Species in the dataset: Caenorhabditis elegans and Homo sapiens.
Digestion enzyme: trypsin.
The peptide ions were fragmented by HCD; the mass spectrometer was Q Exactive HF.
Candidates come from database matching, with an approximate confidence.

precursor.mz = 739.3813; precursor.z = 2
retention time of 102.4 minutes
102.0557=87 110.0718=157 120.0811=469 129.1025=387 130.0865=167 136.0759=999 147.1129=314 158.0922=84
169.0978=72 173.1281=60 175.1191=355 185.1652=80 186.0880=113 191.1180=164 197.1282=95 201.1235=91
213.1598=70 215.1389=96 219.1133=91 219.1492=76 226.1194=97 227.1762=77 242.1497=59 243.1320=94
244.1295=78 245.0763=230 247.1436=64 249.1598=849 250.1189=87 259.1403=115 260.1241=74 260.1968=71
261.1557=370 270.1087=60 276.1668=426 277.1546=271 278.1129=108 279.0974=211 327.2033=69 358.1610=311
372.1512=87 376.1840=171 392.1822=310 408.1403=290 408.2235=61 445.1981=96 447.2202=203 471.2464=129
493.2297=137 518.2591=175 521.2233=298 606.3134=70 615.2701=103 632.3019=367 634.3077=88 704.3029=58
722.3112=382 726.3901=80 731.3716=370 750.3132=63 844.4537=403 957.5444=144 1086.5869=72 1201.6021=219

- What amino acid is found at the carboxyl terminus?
  K, that is, lysine.

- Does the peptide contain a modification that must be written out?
  The answer is no.

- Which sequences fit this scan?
  - IYDEILVNAADNK (confidence 99%)

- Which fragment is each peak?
  136.0759 imm(Y), 249.1598 a2, 844.4537 y8, 129.1025 y1-H2O, 261.1557 y2, 731.3716 y7, 632.3019 y6, 147.1129 y1, 358.1610 int(DEI), 392.1822 b3, 521.2233 b4, 408.1403 int(YDE), 277.1546 b2, 245.0763 int(DE), 1201.6021 y11, 279.0974 int(YD), 447.2202 y4, 518.2591 y5, 376.1840 y3, 130.0865 y1-NH3, 957.5444 y9, 493.2297 a4, 471.2464 int(DEIL), 259.1403 b2-H2O, 186.0880 int(NA), 615.2701 y6-NH3, 215.1389 int(EI-CO), 243.1320 int(EI), 634.3077 b5, 102.0557 imm(E), 372.1512 int(NAAD), 158.0922 int(NA-CO), 185.1652 int(LV-CO), 244.1295 y2-NH3, 227.1762 int(IL), 1086.5869 y10, 213.1598 int(LV), 606.3134 a5, 327.2033 int(LVN)

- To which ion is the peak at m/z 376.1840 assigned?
  The m/z 376.1840 peak is y3, meaning the last 3 residues (DNK), charge 1+.

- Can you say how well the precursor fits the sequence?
  The calculated m/z comes out at 739.3803, for an error of +1.4 ppm.